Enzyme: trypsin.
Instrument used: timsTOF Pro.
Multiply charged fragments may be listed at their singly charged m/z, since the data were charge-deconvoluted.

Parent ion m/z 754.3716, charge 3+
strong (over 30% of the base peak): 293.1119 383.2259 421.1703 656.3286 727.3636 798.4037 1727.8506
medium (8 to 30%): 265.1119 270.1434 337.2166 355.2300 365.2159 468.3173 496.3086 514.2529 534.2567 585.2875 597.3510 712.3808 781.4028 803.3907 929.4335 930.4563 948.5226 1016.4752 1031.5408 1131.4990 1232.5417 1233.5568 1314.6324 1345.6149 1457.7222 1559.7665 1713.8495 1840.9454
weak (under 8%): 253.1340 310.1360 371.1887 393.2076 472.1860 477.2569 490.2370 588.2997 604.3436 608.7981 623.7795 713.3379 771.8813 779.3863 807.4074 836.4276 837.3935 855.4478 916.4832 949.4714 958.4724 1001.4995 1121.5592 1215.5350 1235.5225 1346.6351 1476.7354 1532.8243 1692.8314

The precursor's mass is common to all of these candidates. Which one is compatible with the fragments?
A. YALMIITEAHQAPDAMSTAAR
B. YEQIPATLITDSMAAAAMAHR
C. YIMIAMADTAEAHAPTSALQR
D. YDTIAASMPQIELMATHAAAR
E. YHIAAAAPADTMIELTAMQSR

It is B, YEQIPATLITDSMAAAAMAHR.

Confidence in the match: 0.99
Matched peaks: 270.14 = internal-PAT, 293.11 = b2, 371.19 = internal-EQI, 383.23 = internal-IPAT, 421.17 = b3, 496.31 = internal-PATLI, 514.25 = y4, 534.26 = b4, 585.29 = y5, 656.33 = y6, 727.36 = y7, 771.88 = y15-NH3^2, 798.40 = y8, 803.39 = b7, 916.48 = b8, 929.43 = y9, 1016.48 = y10, 1131.50 = y11, 1215.54 = y12-NH3, 1232.54 = y12, 1314.63 = b12-H2O, 1345.61 = y13, 1559.77 = y15, 1727.85 = y17, 1840.95 = y18